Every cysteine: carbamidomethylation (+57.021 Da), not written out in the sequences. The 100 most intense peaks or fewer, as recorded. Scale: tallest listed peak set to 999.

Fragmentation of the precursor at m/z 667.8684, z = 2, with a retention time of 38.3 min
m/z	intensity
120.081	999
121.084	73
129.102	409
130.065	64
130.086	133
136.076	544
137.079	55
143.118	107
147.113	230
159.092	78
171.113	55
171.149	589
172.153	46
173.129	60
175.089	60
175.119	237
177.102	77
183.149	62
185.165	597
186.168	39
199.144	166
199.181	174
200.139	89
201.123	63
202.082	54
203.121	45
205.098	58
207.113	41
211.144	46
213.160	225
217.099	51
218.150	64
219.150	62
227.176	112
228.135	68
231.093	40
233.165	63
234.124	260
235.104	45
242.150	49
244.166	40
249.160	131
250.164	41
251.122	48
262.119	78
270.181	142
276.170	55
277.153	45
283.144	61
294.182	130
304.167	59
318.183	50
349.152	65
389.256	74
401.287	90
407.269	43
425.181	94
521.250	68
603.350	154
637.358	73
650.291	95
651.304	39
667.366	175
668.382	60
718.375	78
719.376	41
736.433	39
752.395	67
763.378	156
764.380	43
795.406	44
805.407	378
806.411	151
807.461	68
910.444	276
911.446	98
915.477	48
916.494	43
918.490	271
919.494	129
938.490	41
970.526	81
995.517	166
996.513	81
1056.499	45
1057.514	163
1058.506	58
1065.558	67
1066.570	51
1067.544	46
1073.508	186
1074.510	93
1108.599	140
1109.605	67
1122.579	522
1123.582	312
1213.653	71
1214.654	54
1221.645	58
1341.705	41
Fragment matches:
- 175.119: y1
- 401.287: y3
- 603.350: y5
- 718.375: y6
- 805.407: y7
- 918.490: y8
- 1065.558: y9
- 1122.579: y10
- 1221.645: y11
- 213.160: b2
- 270.181: b3
- 185.165: a2
- 304.167: internal VGF
- 318.183: internal GFL
- 120.081: imm. F
- 121.084: imm. F iso1
- 186.168: a2 iso1
- 719.376: y6 iso1
- 806.411: y7 iso1
- 919.494: y8 iso1
- 1066.570: y9 iso1
- 1123.582: y10 iso1
Best candidate: LVGFLSDSDIIR
How sure: almost certain
Mods: none
Mass error: -1.4 ppm
Backbone bonds with an ion: 9 of 11
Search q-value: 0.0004
Neutral mass: 1333.722 Da
Order taken from the database: S8-D9
Probably co-isolated: NFYFLEMNTR, 2+, precursor 667.81. Ions: b2 262.119, b3 425.181, y4 521.250, y5 650.291, y6 763.378, y7 910.444, y8 1073.508

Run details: Proteolysis: trypsin. Peptides were fragmented with HCD and the spectra were recorded on Q Exactive HF.